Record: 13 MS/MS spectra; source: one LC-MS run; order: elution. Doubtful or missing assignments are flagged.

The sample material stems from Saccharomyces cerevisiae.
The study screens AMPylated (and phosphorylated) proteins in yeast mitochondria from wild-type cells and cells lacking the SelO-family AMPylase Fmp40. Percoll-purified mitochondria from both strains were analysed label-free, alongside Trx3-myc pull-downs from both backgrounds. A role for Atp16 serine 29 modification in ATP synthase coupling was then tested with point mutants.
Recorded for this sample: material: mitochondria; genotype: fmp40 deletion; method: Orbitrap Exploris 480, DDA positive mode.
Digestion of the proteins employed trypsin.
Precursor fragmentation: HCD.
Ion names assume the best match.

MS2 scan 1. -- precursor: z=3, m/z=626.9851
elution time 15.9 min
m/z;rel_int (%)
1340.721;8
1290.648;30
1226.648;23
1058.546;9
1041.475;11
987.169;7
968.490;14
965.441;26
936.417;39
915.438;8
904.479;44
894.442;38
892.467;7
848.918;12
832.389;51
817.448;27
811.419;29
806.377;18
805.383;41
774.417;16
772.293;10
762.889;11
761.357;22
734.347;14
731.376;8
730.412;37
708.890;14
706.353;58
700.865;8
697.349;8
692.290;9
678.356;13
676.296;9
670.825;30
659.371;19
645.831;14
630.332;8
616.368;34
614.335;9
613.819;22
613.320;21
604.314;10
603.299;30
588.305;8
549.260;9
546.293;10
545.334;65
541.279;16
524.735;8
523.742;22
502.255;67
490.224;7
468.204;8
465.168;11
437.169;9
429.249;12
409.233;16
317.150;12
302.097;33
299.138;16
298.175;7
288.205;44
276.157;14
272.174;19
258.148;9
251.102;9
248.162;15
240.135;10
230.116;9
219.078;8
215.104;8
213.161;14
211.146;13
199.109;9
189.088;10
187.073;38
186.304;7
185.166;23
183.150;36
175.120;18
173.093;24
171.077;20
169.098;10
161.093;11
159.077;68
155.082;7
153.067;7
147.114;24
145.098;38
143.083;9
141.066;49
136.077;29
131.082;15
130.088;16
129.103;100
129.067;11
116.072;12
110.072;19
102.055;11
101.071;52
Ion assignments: none
ID: unidentified

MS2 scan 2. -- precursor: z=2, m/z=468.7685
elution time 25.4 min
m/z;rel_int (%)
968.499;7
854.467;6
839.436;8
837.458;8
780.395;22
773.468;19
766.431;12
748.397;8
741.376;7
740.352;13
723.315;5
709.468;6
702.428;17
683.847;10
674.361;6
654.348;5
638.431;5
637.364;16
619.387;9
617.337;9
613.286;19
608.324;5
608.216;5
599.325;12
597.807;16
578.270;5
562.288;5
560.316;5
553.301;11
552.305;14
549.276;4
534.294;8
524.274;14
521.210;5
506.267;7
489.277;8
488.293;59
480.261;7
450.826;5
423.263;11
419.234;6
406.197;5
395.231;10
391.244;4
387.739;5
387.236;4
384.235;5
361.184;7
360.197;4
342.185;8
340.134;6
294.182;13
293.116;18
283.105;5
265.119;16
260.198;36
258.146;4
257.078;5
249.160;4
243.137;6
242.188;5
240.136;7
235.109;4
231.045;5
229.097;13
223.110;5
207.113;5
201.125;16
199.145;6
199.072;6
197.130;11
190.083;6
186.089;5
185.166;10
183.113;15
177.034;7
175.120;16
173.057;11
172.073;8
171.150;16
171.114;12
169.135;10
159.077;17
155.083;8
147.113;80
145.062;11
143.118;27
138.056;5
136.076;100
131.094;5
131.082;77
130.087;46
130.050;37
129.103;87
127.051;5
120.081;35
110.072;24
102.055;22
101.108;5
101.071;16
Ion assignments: [(147.113, "y1"), (260.198, "y2"), (619.387, "y5"), (837.458, "y7"), (419.234, "y7++"), (171.114, "b2"), (578.270, "b5"), (129.103, "y1-H2O"), (130.087, "y1-NH3"), (242.188, "y2-H2O"), (702.428, "y6-CH4SO"), (387.236, "y7-CH4SO++"), (143.118, "a2"), (101.108, "imm(K)")]
ID: VAM(ox)M(ox)LVLK, 99%

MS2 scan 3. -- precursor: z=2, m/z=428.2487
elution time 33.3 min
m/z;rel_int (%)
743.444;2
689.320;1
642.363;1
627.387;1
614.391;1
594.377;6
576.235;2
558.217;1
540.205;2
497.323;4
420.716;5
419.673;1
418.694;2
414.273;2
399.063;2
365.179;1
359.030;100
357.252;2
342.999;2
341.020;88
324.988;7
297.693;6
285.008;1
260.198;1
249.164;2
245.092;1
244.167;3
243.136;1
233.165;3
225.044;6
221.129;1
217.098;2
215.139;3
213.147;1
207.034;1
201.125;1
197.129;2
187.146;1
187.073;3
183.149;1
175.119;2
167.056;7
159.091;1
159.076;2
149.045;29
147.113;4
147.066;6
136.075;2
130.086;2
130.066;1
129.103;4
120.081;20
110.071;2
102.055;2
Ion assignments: [(147.113, "y1"), (260.198, "y2"), (357.252, "y3"), (627.387, "y5"), (129.103, "y1-H2O"), (130.086, "y1-NH3")]
ID: MPRNPLK, 65%

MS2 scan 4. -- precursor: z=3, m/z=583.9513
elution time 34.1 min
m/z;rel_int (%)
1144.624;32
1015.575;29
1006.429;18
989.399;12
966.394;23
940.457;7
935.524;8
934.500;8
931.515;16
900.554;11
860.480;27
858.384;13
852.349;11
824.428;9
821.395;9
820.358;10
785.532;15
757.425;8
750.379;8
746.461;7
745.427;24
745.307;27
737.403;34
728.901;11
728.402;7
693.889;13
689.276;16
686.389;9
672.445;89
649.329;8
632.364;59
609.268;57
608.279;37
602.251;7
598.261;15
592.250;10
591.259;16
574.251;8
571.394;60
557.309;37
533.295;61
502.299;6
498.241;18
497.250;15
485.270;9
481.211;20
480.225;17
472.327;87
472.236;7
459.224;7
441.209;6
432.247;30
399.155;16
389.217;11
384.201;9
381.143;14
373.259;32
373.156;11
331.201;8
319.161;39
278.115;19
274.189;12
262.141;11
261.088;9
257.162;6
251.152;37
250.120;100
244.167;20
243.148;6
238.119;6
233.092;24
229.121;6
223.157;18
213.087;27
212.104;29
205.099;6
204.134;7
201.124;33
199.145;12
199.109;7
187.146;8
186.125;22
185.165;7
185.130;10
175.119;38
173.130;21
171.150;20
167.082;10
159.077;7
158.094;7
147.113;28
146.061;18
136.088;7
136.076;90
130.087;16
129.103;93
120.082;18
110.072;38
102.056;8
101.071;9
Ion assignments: [(147.113, "y1"), (204.134, "y2"), (389.217, "y4"), (502.299, "y5"), (649.329, "y6"), (750.379, "y7"), (598.261, "b4"), (745.307, "b5"), (373.156, "b5++"), (858.384, "b6"), (129.103, "y1-H2O"), (130.087, "y1-NH3"), (186.125, "y2-H2O"), (485.270, "y5-NH3"), (686.389, "y7-CH4SO"), (757.425, "y8-CH4SO"), (101.071, "imm(Q)"), (136.076, "imm(Y)")]
ID: YRYDM(ox)LAATM(ox)LGQGK, 90%
Likely also present: NYSGGKEDDITVVVVR (3+, m/z 584.30): y1 175.119, y2 274.189, b2 278.115, y3 373.259, y4 472.327, y5 571.394, y6 672.445, y8 900.554, y9 1015.575, y10 1144.624

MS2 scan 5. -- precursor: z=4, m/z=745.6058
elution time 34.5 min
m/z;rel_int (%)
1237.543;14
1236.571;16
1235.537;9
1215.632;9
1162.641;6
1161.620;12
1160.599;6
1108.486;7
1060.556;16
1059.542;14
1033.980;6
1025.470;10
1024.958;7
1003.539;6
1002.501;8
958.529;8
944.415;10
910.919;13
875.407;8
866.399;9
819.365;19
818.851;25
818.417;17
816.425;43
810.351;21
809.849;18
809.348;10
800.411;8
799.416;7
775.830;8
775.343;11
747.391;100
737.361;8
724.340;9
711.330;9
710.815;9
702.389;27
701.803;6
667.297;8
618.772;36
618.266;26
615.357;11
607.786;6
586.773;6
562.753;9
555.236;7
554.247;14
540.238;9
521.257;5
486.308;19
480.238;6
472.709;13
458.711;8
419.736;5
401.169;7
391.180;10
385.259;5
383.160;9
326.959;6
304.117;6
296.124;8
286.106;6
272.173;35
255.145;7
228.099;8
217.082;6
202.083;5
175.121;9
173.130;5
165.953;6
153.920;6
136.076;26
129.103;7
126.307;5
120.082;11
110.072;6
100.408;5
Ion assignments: [(175.121, "y1"), (272.173, "y2"), (385.259, "y3"), (486.308, "y4"), (615.357, "y5"), (702.389, "y6"), (816.425, "y7"), (1059.542, "y10"), (1160.599, "y11"), (480.238, "b4"), (391.180, "b7++"), (944.415, "b8"), (472.709, "b8++"), (554.247, "b9++"), (1235.537, "b10"), (618.266, "b10++"), (255.145, "y2-NH3"), (799.416, "y7-NH3"), (701.803, "b12-NH3++"), (809.348, "b14-H2O++"), (809.849, "b14-NH3++"), (866.399, "b15-NH3++"), (286.106, "internal SES-H2O"), (304.117, "internal SES"), (401.169, "internal PSES"), (110.072, "imm(H)"), (136.076, "imm(Y)"), (618.772, "b10++ iso1"), (810.351, "b14-NH3++ iso1")]
ID: HRDAPGM(ox)YYQPSESIATGSVNSETIPR, 98%

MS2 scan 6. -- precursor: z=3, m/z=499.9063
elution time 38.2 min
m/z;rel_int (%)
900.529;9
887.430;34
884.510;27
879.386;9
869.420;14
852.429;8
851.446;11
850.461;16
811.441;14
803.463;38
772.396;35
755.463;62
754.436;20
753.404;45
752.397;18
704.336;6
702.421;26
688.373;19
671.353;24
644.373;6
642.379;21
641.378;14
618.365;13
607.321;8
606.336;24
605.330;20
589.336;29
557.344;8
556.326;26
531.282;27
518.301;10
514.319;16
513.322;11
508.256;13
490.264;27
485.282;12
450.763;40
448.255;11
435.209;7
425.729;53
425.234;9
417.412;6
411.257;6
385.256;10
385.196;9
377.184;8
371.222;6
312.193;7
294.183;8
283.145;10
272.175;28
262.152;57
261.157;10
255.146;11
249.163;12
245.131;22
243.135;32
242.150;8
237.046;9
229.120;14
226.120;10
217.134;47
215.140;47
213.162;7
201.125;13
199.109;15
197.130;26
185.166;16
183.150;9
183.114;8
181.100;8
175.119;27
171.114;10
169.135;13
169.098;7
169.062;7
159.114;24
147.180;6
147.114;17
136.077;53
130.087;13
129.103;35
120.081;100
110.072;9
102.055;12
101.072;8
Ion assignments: none
ID: unknown

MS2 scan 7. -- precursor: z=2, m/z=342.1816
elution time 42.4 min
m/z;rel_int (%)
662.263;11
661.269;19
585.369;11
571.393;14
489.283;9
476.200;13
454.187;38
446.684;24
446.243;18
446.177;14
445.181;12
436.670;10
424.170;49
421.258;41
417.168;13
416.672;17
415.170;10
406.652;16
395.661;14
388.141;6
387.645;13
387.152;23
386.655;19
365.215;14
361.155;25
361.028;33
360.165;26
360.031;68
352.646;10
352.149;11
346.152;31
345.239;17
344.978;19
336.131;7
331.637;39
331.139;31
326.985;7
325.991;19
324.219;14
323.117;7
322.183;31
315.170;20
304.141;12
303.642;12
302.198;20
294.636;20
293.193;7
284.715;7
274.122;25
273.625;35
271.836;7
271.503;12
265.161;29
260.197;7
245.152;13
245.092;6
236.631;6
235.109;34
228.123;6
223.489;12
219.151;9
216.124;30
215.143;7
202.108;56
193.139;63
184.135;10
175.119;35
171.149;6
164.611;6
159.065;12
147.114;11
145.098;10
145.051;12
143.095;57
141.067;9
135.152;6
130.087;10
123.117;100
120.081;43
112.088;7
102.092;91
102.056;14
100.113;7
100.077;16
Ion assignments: none
ID: unknown

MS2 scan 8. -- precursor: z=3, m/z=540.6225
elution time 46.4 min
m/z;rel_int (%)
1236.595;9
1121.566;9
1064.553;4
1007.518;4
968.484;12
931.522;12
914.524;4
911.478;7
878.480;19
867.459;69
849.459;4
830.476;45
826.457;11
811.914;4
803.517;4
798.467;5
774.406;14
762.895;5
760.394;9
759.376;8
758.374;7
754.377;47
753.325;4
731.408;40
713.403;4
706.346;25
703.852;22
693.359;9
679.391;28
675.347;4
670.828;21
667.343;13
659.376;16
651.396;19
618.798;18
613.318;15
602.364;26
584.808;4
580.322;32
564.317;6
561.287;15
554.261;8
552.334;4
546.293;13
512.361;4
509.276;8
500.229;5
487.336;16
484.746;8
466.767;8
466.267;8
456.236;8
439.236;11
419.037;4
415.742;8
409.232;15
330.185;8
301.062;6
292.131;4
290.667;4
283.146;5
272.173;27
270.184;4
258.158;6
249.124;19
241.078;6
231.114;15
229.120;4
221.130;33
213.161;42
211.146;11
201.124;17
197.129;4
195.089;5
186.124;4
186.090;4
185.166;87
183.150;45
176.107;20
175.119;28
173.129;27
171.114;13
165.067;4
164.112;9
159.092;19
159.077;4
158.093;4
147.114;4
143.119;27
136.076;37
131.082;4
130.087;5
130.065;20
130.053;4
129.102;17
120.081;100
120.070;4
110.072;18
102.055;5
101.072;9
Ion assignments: none
ID: unidentified

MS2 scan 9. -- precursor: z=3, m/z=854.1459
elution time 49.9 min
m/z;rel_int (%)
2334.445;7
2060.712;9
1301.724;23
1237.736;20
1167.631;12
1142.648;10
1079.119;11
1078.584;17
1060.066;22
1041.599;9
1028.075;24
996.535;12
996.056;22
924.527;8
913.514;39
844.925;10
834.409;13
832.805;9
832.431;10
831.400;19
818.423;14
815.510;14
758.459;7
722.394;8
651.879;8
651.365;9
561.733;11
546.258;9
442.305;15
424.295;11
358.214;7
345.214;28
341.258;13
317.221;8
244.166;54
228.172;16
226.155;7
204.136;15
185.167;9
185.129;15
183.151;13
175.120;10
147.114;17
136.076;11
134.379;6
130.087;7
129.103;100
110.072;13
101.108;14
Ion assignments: [(147.114, "y1"), (244.166, "y2"), (345.214, "y3"), (815.510, "y7"), (1301.724, "y11"), (651.365, "y11++"), (1060.066, "y19++"), (228.172, "b2"), (341.258, "b3"), (442.305, "b4"), (129.103, "y1-H2O"), (130.087, "y1-NH3"), (226.155, "y2-H2O"), (1028.075, "y19-CH4SO++"), (424.295, "b4-H2O"), (101.108, "a1"), (358.214, "internal LPF")]
ID: KVITPSSTVAM(ox)KPM(ox)ELPFIITPK, 90%

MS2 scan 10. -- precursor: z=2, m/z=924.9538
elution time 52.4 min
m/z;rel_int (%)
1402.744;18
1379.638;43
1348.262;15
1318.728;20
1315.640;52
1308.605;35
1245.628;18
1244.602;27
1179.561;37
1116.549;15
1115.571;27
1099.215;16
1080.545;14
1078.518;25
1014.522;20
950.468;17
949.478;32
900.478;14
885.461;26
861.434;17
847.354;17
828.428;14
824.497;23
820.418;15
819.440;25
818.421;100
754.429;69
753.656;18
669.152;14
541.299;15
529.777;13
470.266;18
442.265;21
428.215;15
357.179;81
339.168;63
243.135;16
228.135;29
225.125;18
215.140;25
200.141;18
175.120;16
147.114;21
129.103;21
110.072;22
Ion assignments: none
ID: no reliable match

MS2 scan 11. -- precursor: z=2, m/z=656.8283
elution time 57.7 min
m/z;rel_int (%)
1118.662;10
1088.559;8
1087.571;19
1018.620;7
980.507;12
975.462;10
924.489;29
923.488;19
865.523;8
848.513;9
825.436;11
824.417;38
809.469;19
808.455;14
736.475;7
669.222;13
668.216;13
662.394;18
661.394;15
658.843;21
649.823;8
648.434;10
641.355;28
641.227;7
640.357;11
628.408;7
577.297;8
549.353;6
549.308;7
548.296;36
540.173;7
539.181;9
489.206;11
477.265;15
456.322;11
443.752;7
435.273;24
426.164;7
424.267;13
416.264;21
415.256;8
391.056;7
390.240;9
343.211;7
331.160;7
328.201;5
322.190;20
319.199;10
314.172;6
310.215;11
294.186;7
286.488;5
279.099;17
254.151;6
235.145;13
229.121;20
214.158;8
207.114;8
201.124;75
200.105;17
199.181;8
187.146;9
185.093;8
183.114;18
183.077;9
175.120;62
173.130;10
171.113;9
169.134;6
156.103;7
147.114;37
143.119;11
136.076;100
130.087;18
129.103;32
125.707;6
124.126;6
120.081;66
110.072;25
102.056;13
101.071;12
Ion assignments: none
ID: unassigned

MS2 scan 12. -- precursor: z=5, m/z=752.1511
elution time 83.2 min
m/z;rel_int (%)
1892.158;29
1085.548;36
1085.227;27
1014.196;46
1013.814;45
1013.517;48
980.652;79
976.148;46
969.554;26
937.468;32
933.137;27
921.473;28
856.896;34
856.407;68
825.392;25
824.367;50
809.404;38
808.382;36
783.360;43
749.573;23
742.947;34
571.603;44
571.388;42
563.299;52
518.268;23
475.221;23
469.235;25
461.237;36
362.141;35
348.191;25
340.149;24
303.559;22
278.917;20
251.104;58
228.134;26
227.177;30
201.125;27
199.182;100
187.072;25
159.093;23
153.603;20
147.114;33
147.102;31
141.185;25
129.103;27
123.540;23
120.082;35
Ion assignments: none
ID: none found

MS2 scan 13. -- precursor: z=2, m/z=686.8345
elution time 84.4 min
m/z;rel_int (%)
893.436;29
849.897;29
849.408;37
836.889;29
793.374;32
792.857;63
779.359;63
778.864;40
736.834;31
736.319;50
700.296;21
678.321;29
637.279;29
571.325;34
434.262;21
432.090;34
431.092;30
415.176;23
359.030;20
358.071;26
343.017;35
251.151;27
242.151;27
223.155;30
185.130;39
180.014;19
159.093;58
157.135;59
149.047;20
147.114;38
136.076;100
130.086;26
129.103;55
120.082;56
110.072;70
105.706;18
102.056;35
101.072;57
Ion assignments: none
ID: no reliable match